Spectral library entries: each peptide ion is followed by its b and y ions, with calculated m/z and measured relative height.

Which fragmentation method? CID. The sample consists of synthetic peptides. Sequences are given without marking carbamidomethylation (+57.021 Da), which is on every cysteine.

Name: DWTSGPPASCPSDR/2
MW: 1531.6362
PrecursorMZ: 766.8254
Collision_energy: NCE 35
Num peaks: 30
290.15 1 y2
302.11 10 b2
377.18 2 y3
396.67 1 y7^2
403.16 9 b3
445.20 3 y8^2
474.23 54 y4
490.19 2 b4
493.72 66 y9^2
522.23 12 y10^2
547.21 15 b5
565.75 11 y11^2
616.27 47 y12^2
634.26 27 y5
644.27 3 b6
709.31 10 y13^2
721.29 33 y6
741.32 2 b7
792.33 5 y7
812.36 17 b8
889.38 17 y8
899.39 15 b9
986.44 100 y9
1043.46 56 y10
1059.42 23 b10
1130.49 45 y11
1156.47 1 b11
1231.54 13 y12
1243.50 1 b12
1358.53 3 b13

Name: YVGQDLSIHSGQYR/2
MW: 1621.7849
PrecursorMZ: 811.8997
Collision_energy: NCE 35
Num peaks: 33
263.14 2 b2
320.16 2 b3
338.18 4 y2
448.22 3 b4
466.24 6 y3
474.24 1 y8^2
507.26 1 b9^2
523.26 22 y4
530.78 6 y9^2
563.25 12 b5
579.28 1 b11^2
588.29 5 y10^2
610.29 54 y5
643.31 7 b12^2
652.32 6 y11^2
676.33 5 b6
680.83 93 y12^2
724.84 2 b13^2
730.37 13 y13^2
747.35 100 y6
763.36 4 b7
860.44 32 y7
876.45 4 b8
947.47 66 y8
1013.51 37 b9
1060.55 43 y9
1100.54 15 b10
1157.56 5 b11
1175.58 26 y10
1285.62 7 b12
1303.64 1 y11
1360.66 13 y12
1448.68 5 b13

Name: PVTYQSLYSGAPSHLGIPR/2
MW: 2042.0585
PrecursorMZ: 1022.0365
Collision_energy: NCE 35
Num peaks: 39
298.18 1 b3
385.26 2 y3
442.28 9 y4
461.24 2 b4
474.27 2 y9^2
546.30 1 y11^2
555.36 8 y5
589.30 5 b5
627.83 1 y12^2
676.33 3 b6
684.38 1 y13^2
692.42 8 y6
789.41 4 b7
791.92 3 y15^2
801.40 3 b15^2
873.45 6 y16^2
876.51 100 y8
886.45 1 b17^2
923.98 11 y17^2
947.54 18 y9
952.48 9 b8
973.51 3 y18^2
1004.56 76 y10
1039.51 1 b9
1091.60 46 y11
1096.53 3 b10
1167.57 19 b11
1254.66 43 y12
1264.62 1 b12
1351.65 2 b13
1367.74 13 y13
1454.78 23 y14
1488.71 5 b14
1582.83 5 y15
1601.80 11 b15
1658.82 4 b16
1745.90 1 y16
1771.90 23 b17
1868.95 1 b18

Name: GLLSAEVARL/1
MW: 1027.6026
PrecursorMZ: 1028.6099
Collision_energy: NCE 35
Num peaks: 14
288.20 1 y2
359.24 6 y3
371.23 2 b4
442.27 3 b5
458.31 44 y4
571.31 12 b6
587.35 4 y5
658.39 9 y6
670.38 13 b7
741.41 10 b8
745.42 12 y7
858.50 10 y8
897.52 100 b9
971.59 2 y9

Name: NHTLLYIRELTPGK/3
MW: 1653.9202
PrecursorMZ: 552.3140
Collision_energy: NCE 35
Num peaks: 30
177.08 1 b3^2
204.13 1 y2
252.11 14 b2
258.16 2 y5^2
290.17 1 b5^2
301.19 15 y3
353.16 3 b3
371.70 8 b6^2
402.23 6 y4
428.24 6 b7^2
457.28 26 y8^2
466.24 4 b4
506.29 7 b8^2
515.32 15 y5
538.81 12 y9^2
595.35 12 y10^2
627.35 100 b10^2
644.36 4 y6
651.89 13 y11^2
677.88 9 b11^2
702.42 65 y12^2
726.40 5 b12^2
742.39 17 b6
770.95 3 y13^2
800.46 20 y7
855.47 2 b7
913.55 28 y8
1011.57 1 b8
1076.61 1 y9
1354.75 1 b11

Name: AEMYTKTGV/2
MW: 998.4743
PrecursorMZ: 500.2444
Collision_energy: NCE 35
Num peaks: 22
175.11 3 y2
201.09 48 b2
202.63 1 y4^2
253.15 9 y5^2
276.16 8 y3
332.13 23 b3
334.68 1 y6^2
362.67 1 b6^2
400.20 45 y7^2
404.25 15 y4
413.19 1 b7^2
441.70 20 b8^2
464.73 4 y8^2
495.19 1 b4
505.30 6 y5
596.24 8 b5
668.36 65 y6
724.33 9 b6
799.40 100 y7
825.38 7 b7
882.40 4 b8
928.44 1 y8

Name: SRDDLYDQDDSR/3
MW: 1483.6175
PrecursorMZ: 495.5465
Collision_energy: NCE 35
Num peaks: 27
175.12 3 y1
180.09 1 b3^2
189.09 1 y3^2
244.14 16 b2
246.61 1 y4^2
262.15 91 y2
294.14 6 b5^2
310.64 26 y5^2
368.15 95 y6^2
375.67 63 b6^2
377.18 56 y3
433.19 99 b7^2
449.68 46 y7^2
474.19 22 b4
492.20 1 y4
506.22 1 y8^2
554.73 45 b9^2
587.28 100 b5
612.24 16 b10^2
620.26 63 y5
621.25 17 y10^2
699.30 1 y11^2
735.29 68 y6
750.34 82 b6
865.37 19 b7
898.35 4 y7
993.43 1 b8